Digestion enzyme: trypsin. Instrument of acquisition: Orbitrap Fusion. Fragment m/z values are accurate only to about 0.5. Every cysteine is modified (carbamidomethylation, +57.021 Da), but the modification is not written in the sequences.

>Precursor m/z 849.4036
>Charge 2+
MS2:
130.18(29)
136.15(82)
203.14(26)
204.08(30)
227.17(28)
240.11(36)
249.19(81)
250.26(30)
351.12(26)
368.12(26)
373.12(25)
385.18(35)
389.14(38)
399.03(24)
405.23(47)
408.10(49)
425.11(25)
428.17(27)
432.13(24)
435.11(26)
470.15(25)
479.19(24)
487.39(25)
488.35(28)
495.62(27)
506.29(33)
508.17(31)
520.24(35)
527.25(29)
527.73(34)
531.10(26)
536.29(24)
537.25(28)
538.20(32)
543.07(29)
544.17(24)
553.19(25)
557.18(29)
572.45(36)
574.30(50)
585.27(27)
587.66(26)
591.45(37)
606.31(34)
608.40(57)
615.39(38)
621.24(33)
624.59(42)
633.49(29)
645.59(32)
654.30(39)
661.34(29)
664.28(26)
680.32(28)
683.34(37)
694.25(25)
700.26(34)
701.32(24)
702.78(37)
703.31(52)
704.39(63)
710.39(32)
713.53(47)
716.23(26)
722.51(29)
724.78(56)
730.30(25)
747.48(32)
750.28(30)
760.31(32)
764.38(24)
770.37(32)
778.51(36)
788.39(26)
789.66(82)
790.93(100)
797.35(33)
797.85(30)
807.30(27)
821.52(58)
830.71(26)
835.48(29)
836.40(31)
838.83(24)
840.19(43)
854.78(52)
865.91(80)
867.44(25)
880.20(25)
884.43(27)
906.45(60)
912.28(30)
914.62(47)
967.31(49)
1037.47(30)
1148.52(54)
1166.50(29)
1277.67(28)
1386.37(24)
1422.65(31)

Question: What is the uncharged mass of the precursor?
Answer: 1696.793 Da, obtained as 2 × (m/z − 1.00728).

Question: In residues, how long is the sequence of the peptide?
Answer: The peptide has 14 residues.

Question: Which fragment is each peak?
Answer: {"408.10": "y3 +CTK", "537.25": "y4 +E", "608.40": "y5 +A", "835.48": "y7 +NI", "906.45": "y8 +A", "1037.47": "y9 +M", "405.23": "b3 +YLQ", "661.34": "b5 +QQ", "130.18": "y1-NH3", "249.19": "a2", "633.49": "a5", "764.38": "a6", "840.19": "p-H2O^2"}

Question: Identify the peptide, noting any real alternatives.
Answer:
1. YLQQQMANIAECTK: 0.99

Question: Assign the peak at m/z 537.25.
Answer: The ion y4 gives the peak at m/z 537.25; it corresponds to the last 4 residues (ECTK), charge 1+.

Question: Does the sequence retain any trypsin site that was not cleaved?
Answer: None present.

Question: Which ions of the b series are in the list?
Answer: b3 and b5.